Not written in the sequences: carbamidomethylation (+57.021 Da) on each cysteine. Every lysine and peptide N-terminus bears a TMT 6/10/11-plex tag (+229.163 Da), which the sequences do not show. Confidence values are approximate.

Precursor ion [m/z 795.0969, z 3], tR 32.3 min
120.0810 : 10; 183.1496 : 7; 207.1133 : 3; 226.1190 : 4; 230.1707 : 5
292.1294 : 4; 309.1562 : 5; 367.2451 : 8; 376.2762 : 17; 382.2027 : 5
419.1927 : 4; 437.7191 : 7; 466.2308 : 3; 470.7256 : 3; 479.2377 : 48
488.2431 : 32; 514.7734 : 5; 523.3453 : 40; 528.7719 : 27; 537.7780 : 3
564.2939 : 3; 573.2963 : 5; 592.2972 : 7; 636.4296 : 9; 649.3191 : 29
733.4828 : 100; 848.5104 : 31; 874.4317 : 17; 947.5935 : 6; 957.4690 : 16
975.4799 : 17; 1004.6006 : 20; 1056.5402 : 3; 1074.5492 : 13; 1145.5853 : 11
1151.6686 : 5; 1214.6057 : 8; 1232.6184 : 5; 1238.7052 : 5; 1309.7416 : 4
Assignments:
* 376.2762 = y1 +K
* 523.3453 = y2 +F
* 636.4296 = y3 +I
* 733.4828 = y4 +P
* 367.2451 = y4 2+
* 848.5104 = y5 +D
* 1004.6006 = y7 +GV
* 1151.6686 = y8 +F
* 1238.7052 = y9 +S
* 1309.7416 = y10 +A
* 592.2972 = b3 +TCT
* 649.3191 = b4 +G
* 874.4317 = b6 +PQ
* 975.4799 = b7 +T
* 1074.5492 = b8 +V
* 1145.5853 = b9 +A
* 1232.6184 = b10 +S
* 957.4690 = b7-H2O
* 1056.5402 = b8-H2O
* 1214.6057 = b10-H2O
* 226.1190 = internal-PQ
* 292.1294 = internal-SFG
* 419.1927 = internal-FGVD
* 120.0810 = immonium F
* 230.1707 = cleaved tag
Suggested sequence: TCTGPQTVASFGVDPIFK (very high)
Modified residues: only the fixed ones
Molecular formula: C102[13C]8H173N23[15N]2O31S
Calculated mass: 2382.2659 Da
Precursor error: +1.2 ppm
Matched intensity: 70%
Bonds covered: 13 of 17
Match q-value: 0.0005

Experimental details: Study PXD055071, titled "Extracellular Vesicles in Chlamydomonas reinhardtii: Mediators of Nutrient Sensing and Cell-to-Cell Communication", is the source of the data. Sample species: Chlamydomonas reinhardtii. Sample conditions: material: extracellular vesicles from culture medium. The peptides result from digestion with trypsin. Acquisition: HCD on Orbitrap Fusion.